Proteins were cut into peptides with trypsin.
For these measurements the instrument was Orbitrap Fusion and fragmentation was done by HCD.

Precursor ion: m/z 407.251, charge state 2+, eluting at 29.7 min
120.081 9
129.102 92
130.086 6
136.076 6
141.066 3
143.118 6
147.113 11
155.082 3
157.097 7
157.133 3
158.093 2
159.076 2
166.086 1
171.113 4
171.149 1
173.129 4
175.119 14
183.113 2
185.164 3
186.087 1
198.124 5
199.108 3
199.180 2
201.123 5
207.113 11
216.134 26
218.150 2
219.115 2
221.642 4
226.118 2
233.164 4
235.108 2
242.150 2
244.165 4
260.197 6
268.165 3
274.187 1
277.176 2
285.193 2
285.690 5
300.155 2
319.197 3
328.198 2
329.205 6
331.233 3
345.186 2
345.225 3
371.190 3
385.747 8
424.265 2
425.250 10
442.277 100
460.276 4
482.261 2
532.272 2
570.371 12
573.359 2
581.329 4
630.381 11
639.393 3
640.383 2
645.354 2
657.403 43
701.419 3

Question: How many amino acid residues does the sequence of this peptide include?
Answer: Residues: 7.

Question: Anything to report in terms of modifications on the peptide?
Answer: Yes, as follows: carbamylation on the N-terminus.

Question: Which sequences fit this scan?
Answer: (carb)-ISKPGLR
Est. probability: 0.85

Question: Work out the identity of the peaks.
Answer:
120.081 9 unknown
129.102 92 a1
130.086 6 unknown
136.076 6 unknown
141.066 3 unknown
143.118 6 int(GL-CO)
147.113 11 unknown
155.082 3 int(PG)
157.097 7 b1
157.133 3 unknown
158.093 2 y1-NH3
159.076 2 unknown
166.086 1 unknown
171.113 4 int(GL)
171.149 1 unknown
173.129 4 unknown
175.119 14 y1
183.113 2 unknown
185.164 3 unknown
186.087 1 unknown
198.124 5 unknown
199.108 3 unknown
199.180 2 unknown
201.123 5 unknown
207.113 11 unknown
216.134 26 a2
218.150 2 unknown
219.115 2 unknown
221.642 4 y4^2
226.118 2 b2-H2O
233.164 4 unknown
235.108 2 unknown
242.150 2 unknown
244.165 4 unknown
260.197 6 unknown
268.165 3 int(PGL)
274.187 1 unknown
277.176 2 y5-NH3^2
285.193 2 unknown
285.690 5 y5^2
300.155 2 unknown
319.197 3 unknown
328.198 2 y3-NH3
329.205 6 y6^2
331.233 3 unknown
345.186 2 unknown
345.225 3 y3
371.190 3 unknown
385.747 8 unknown
424.265 2 y4-H2O
425.250 10 y4-NH3
442.277 100 y4
460.276 4 unknown
482.261 2 unknown
532.272 2 unknown
570.371 12 y5
573.359 2 unknown
581.329 4 unknown
630.381 11 unknown
639.393 3 unknown
640.383 2 y6-NH3
645.354 2 unknown
657.403 43 y6
701.419 3 unknown

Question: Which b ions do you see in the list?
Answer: b1.

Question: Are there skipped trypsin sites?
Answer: There are none.